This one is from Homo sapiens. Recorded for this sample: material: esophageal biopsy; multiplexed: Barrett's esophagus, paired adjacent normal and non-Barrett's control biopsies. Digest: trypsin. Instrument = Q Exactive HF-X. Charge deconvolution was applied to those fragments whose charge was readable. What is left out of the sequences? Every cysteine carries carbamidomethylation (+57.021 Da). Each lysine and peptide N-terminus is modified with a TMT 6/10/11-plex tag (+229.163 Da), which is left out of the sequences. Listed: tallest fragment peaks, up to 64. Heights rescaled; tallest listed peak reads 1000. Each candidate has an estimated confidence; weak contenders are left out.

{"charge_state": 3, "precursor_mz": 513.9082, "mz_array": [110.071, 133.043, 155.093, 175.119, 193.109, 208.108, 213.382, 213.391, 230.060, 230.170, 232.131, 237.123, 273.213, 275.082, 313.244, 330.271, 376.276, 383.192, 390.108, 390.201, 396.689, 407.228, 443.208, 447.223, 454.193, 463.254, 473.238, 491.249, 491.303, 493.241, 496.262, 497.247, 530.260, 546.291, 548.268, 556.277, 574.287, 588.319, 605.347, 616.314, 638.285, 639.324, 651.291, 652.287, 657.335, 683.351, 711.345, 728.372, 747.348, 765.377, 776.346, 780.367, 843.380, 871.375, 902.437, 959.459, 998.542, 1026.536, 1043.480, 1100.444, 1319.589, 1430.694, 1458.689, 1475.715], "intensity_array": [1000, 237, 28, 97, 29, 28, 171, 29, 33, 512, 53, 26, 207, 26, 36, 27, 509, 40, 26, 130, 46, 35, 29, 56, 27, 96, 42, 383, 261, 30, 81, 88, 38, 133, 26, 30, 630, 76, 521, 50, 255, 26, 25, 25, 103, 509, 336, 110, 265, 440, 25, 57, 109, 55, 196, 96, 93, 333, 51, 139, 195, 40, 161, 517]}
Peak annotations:
* 110.071 = Imm-H
* 133.043 = Imm-C(cam)
* 230.170 = intact tag
* 376.276 = y1
* 383.192 = y4++
* 390.108 = internal-CND
* 390.201 = b1
* 443.208 = y5-NH3++
* 463.254 = a2
* 473.238 = b2-H2O
* 491.249 = b2
* 491.303 = y2
* 574.287 = b3-CH4SO
* 588.319 = y3-NH3
* 605.347 = y3
* 638.285 = b3
* 711.345 = b4-CH4SO
* 765.377 = y4
* 871.375 = b5-CH4SO
* 902.437 = y5
* 1100.444 = b7-CH4SO
Putative peptide: CTM(ox)HCNDK
Confidence: very strong
Molecular formula: C55[13C]8H104N16[15N]2O20S3
Error: -1.2 ppm
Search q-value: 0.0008
Protein: Protein FAM136A (FAM136A, Q96C01)
Residues: 82-89
Observed mass: 1538.703 Da
Order not shown by the fragments: none